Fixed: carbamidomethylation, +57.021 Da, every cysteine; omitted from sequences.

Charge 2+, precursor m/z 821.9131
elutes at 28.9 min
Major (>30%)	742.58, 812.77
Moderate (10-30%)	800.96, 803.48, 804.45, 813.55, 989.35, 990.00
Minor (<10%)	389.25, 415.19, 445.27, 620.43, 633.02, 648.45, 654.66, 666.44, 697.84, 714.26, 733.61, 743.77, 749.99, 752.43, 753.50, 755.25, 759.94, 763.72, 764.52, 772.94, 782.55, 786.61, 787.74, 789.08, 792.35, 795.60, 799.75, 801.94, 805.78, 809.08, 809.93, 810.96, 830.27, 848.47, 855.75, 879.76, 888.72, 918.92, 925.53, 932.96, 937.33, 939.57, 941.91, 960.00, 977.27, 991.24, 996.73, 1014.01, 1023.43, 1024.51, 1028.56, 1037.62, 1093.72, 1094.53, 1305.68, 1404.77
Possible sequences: {"HTVQSLEIDLNSMR": "highly likely"}
Elemental formula: C68H115N21O24S | Theoretical neutral mass: 1641.8145 Da | Share of listed intensity explained: 15% | Bond coverage: 5 of 13 | Observed mass: 1641.812 Da | Order not fixed by the main ion series: H1-T2, Q4-L6, I8-D9, L10-R14
Ions assigned: 620.43 (y5) | 848.47 (y7 +ID) | 1305.68 (y11) | 1404.77 (y12 +V) | 666.44 (b6) | 795.60 (b7 +E) | 1023.43 (b9 +ID) | 648.45 (b6-H2O) | 812.77 (p-H2O 2+) | 1024.51 (b9 iso1)

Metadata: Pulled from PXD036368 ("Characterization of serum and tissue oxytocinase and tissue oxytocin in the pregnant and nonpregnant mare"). Sample from Equus caballus. Cleaved with trypsin. Mass spectrometer: Orbitrap Fusion. Fragment masses are of low resolution, good to about 0.5 m/z.